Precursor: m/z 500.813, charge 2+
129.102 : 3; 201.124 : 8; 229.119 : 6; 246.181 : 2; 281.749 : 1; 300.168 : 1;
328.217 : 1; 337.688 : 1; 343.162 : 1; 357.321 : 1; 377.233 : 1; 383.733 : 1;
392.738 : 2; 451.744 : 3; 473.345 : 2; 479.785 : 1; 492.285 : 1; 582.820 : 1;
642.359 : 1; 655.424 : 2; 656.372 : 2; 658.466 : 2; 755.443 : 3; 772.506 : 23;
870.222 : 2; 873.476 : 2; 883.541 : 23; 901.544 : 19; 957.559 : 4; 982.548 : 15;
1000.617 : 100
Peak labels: 246.181 [y2 +KV], 473.345 [y4 +KV], 658.466 [y6 +GK], 772.506 [y7 +N], 901.544 [y8 +E], 229.119 [b2 +VE], 343.162 [b3 +N], 656.372 [b6 +GKK], 755.443 [b7 +V], 883.541 [b8 +K], 201.124 [a2], 1000.617 [p], 300.168 [internal NGK]
Interpretation: VENGKKVKV
ID confidence: 99%
PTMs: none; Monoisotopic mass: 999.6077 Da; Share of listed intensity explained: 82%; Backbone bonds with an ion: 7 of 8; Species: Homo sapiens; Observed mass: 999.611 Da; Order not shown by the fragments: G4-K5

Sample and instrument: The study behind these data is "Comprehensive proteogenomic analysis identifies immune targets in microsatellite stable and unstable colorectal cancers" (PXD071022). The sample is from Homo sapiens. Recorded for this sample: material: primary tumor tissue (large intestine); clinical group: mucinous adenocarcinoma; extract: HLA class I peptides (W6/32 immunoprecipitation). The peptides went into the measurement without being digested by a protease. Source instrument: Orbitrap Ascend.